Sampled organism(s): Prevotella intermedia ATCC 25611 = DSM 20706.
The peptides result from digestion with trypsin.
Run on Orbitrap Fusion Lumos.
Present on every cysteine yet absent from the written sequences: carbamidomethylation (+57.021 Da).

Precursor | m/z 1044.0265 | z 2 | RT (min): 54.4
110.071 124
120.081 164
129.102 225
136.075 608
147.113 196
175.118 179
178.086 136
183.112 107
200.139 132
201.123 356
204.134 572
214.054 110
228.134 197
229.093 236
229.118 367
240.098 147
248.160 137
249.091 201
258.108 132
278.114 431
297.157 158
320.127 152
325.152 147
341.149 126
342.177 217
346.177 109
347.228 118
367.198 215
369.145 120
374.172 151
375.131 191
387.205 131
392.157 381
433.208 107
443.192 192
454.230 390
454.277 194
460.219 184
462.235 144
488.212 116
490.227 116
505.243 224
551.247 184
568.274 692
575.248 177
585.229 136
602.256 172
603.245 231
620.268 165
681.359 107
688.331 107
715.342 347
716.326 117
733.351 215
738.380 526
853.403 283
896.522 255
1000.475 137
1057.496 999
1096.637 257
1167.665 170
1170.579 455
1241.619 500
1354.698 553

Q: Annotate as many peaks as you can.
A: 120.081: Imm-F, 129.102: y1-H2O+, 136.075: Imm-Y, 147.113: y1+, 200.139: int. NI-CO, 201.123: a2+, 204.134: y2+, 228.134: int. NI, 229.093: int. NN, 229.118: b2+, 278.114: int. YN, 320.127: int. GFD, 342.177: int. NNI, 367.198: y3+, 374.172: b3-H2O+, 392.157: int. YNN, 433.208: int. LGFD, 454.230: y4+, 488.212: b4-H2O+, 505.243: int. YNNI, 551.247: y5-NH3+, 568.274: y5+, 602.256: b5-H2O+, 603.245: b5-NH3+, 620.268: b5+, 681.359: y6+, 715.342: b6-H2O+, 716.326: b6-NH3+, 733.351: b6+, 738.380: y7+, 853.403: y8+, 1000.475: y9+, 1057.496: y10+, 1170.579: y11+, 1241.619: y12+, 1354.698: y13+

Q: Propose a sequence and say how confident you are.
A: EVYNNILALGFDGINSYGK - 99%

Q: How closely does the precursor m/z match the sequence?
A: theoretical_mz=1044.0258; error=+0.6 ppm.